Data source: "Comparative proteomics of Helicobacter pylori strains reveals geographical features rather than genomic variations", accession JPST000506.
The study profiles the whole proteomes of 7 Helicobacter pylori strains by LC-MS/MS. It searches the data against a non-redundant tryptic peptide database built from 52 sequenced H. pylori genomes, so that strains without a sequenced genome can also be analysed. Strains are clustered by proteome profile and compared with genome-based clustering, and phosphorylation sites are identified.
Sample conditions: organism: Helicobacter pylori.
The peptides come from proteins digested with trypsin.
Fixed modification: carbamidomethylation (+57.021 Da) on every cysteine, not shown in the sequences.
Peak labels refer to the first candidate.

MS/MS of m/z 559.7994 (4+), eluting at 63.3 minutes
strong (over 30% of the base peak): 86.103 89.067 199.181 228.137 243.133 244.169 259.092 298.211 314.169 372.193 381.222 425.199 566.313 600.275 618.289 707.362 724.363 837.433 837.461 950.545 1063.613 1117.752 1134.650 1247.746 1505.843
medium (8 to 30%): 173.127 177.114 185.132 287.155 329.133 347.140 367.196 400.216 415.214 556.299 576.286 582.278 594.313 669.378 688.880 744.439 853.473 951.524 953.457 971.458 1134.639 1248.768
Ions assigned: 244.169 y2 | 381.222 y3 | 724.363 y6 | 837.461 y7 | 950.545 y8 | 1063.613 y9 | 1134.650 y10 | 1247.746 y11 | 1505.843 y13 | 853.473 y15(2+) | 347.140 b4 | 618.289 b7 | 329.133 b4-H2O | 600.275 b7-H2O | 971.458 b10-H2O | 243.133 internal LE | 259.092 internal EE | 298.211 internal IAL | 314.169 internal EIA
Proposed sequence: MGSALASLEEIALILNQTHPK (confident)
Elemental formula: C98H166N26O31S; Theoretical neutral mass: 2235.1933 Da; Mass error: -11.1 ppm; Bond coverage: 12 of 20; Species: Helicobacter pylori; Order not fixed by the main ion series: M1-A4, L5-A6, N16-T18, P20-K21